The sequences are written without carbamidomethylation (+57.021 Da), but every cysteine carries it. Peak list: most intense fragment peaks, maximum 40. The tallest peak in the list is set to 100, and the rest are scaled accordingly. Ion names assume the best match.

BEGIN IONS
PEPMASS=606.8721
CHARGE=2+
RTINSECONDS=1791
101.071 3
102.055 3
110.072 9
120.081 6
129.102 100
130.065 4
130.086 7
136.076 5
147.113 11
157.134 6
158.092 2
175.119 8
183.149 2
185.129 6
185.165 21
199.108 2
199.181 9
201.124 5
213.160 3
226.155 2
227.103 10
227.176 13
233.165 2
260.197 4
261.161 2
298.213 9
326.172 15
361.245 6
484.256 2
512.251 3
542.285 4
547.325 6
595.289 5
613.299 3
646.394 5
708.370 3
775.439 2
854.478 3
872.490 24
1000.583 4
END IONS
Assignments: 129.102 is y1-18, 872.490 is y7, 185.165 is a2, 326.172 is int. PEV, 147.113 is y1, 130.086 is y1-17, 547.325 is y4, 361.245 is y3, 646.394 is y5, 1000.583 is y8, 260.197 is y2, 613.299 is int. PEVWT, 512.251 is int. PEVW, 213.160 is b2, 102.055 is Imm-E, 854.478 is y7-18, 775.439 is y6
Proposed sequence: LVKPEVWTLK
P(correct): 99%
Formula: C59H97N13O14
Calculated mass: 1211.7278 Da
Precursor error: +1.5 ppm
Source protein: Proteasome activator complex subunit 2 (PSME2, Q9UL46)
Taxon: Homo sapiens
Precursor neutral mass: 1211.730 Da

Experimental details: The sample under study is from Homo sapiens. Sample conditions: clinical group: histologically normal; time: adult; material: B cells; extract: basic reversed-phase peptide fractionation; method: basic reversed-phase fractionation, LTQ Orbitrap Velos; fraction: 07. Fragmentation method: HCD.